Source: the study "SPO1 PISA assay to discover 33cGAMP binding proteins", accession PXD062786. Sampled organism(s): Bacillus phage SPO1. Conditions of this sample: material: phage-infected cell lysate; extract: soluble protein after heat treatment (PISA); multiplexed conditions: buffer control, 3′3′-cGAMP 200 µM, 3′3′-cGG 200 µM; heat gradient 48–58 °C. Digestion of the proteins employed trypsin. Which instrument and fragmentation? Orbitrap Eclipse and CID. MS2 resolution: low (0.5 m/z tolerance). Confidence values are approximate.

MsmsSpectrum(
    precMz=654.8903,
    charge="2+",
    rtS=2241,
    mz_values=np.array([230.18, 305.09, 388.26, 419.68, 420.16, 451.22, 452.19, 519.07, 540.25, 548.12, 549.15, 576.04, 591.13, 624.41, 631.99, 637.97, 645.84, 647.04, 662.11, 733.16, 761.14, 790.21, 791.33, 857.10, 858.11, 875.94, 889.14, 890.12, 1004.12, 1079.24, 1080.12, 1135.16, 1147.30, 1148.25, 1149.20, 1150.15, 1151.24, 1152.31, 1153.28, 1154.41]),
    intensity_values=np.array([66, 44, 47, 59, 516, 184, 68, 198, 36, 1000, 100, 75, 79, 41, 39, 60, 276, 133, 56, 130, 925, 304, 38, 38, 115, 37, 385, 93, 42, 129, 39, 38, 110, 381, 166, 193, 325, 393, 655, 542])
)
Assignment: (+304.21)-DVGANPK(+304.21) (very strong, 99%)
Elemental formula: C45[13C]14H99N11[15N]4O17
Calculated monoisotopic mass: 1307.7694 Da
Error: -2.6 ppm
Matched intensity: 54%
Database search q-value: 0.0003
Observed mass: 1307.766 Da
Peak identities:
548.12 → y2 or a3
761.14 → b5
420.16 → b1
889.14 → y6
790.21 → y5
645.84 → prec-H2O^2
519.07 → b2
451.22 → y1
733.16 → y4
858.11 → b6
890.12 → y6+i
576.04 → b3
452.19 → y1+i
662.11 → y3
791.33 → y5+i